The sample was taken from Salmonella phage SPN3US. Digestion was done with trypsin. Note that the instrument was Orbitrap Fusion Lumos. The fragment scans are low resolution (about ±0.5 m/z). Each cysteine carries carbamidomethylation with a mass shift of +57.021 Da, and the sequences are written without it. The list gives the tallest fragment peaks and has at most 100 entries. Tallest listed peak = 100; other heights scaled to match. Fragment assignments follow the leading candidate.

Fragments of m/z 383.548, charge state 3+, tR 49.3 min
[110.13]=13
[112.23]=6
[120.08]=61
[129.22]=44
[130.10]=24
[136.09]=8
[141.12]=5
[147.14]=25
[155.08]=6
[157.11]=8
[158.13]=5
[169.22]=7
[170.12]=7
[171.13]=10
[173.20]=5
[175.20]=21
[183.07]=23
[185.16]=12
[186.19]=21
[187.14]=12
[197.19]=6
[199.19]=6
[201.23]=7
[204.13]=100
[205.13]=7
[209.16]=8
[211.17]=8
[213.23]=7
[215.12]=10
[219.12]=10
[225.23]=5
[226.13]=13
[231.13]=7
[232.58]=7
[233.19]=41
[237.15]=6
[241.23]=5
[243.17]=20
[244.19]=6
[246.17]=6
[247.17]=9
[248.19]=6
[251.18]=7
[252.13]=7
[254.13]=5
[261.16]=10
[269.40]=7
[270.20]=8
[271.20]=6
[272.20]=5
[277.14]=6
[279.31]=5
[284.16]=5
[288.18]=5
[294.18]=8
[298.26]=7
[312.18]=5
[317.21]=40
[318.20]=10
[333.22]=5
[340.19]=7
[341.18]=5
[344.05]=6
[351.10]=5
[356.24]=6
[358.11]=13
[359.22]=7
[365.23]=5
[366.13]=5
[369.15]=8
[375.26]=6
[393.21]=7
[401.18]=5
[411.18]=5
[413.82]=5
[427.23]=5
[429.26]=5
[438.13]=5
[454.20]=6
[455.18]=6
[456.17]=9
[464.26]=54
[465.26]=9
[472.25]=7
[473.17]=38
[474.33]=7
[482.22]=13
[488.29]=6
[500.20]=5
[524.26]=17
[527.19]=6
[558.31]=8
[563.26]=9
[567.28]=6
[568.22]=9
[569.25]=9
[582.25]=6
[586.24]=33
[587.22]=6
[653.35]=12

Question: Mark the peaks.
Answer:
120.08	imm. F
147.14	y1
204.13	y2
215.12	a2
226.13	b2-17
243.17	b2
317.21	y3
358.11	b3
456.17	b4-17
464.26	y4
465.26	y4+i
473.17	b4
474.33	b4+i
563.26	y5
568.22	b5-18
586.24	b5
587.22	b5+i

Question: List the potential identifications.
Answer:
* NKDDLVFIGK (prob. 0.99)

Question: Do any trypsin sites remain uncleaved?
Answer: 1, namely after K2.

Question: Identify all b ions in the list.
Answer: b2, b3, b4 and b5.